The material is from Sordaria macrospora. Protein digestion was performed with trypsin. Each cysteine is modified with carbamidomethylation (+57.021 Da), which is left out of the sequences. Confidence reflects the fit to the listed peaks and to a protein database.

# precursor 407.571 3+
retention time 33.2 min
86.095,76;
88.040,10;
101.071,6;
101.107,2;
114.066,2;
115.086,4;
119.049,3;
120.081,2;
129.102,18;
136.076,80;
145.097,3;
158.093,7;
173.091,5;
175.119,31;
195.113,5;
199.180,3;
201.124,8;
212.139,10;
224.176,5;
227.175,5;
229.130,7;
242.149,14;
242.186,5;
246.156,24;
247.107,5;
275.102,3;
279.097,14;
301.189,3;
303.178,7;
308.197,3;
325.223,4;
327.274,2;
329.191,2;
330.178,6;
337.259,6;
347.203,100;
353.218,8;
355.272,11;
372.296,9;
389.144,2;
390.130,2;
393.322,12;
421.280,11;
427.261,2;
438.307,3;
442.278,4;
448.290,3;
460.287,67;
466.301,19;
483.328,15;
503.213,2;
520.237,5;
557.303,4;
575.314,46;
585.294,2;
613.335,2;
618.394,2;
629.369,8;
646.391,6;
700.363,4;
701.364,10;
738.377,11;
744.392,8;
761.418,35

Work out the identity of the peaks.
y1 +R 175.119
y2 +A 246.156
y3 +T 347.203
y4 +I 460.287
y5 +D 575.314
y6 +Y 738.377
b2 +KL 242.186
b3 +L 355.272
b4 +Q 483.328
b5 +Y 646.391
b6 +D 761.418
y1-NH3 158.093
y2-NH3 229.130
y3-H2O 329.191
y3-NH3 330.178
y4-H2O 442.278
y5-H2O 557.303
b2-H2O 224.176
b3-H2O 337.259
b4-NH3 466.301
b5-NH3 629.369
b6-NH3 744.392
a1 101.107
a3 327.274
a5 618.394
internal-TA-CO 145.097
internal-TA 173.091
internal-LL-CO 199.180
internal-LL 227.175
internal-LQ 242.149
internal-YD 279.097
internal-LQYD 520.237
imm(L/I) 86.095
imm(D) 88.040
imm(Q) 101.071
imm(Y) 136.076

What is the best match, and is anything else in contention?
{"KLLQYDITAR": "very strong"}

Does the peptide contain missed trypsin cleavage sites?
1, namely after K1.

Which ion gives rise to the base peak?
You are looking at y3 at m/z 347.203, which corresponds to the last 3 residues (TAR), charge 1+.